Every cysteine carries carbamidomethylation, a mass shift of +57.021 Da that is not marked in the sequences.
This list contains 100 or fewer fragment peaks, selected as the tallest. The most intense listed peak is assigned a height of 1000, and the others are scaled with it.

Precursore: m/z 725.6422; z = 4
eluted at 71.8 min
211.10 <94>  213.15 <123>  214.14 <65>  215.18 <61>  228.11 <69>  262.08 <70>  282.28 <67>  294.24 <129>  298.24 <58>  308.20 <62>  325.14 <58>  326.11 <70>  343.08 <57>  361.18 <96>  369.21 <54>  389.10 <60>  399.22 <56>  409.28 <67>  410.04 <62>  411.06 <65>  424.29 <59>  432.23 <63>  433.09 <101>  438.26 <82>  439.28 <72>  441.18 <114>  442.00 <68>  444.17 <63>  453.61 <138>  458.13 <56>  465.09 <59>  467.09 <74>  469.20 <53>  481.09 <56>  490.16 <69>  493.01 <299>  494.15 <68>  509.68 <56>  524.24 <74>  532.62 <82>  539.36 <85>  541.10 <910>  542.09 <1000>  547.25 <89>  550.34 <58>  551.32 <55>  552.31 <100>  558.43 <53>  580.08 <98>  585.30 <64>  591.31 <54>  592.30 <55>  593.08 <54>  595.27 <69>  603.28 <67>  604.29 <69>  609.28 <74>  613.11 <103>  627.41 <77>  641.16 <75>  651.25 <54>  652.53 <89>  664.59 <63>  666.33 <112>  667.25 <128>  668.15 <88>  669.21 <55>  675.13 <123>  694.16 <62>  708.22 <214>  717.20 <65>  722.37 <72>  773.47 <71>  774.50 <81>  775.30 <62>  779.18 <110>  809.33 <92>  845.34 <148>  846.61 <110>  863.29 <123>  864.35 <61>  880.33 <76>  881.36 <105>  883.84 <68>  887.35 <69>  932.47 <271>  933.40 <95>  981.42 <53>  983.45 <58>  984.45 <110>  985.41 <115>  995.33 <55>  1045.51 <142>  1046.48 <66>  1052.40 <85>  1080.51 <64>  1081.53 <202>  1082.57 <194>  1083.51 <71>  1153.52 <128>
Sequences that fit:
* GGHAGIPNNSIDPIAAAGQIISGLQSVVSR, near certain
Modified residues: none
Formula: C124H207N39O41
Calculated monoisotopic mass: 2898.5312 Da
Bond coverage: 9 of 29
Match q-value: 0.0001
Species: Bacillus subtilis
Precursor neutral mass: 2898.540 Da
Residues whose order the peaks leave open: G1-I6, P7-D12, P13-I20, G23-L24, S26-V27, S29-R30
Peak identities: y2 262.08 | y3-H2O 343.08 | y3 361.18 | b6 493.01 | b6 M+1 494.15 | y5 547.25 | y6 675.13 | b15++ or y14++ 708.22 | y16++ or b17++ 779.18 | y8 845.34 | y18++ 883.84 | y9 932.47 | y9 M+1 933.40 | b21++ 984.45 | y10 1045.51 | y10 M+1 1046.48

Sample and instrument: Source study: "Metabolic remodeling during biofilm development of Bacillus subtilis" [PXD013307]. The sample is from Bacillus subtilis subsp. subtilis NCIB 3610 = ATCC 6051 = DSM 10. Sample conditions: strain: NCIB 3610; material: pellicle biofilm cells; time: 28 h. The protease used was trypsin. The method of fragmentation was HCD. The fragment scans are low resolution (about ±0.5 m/z).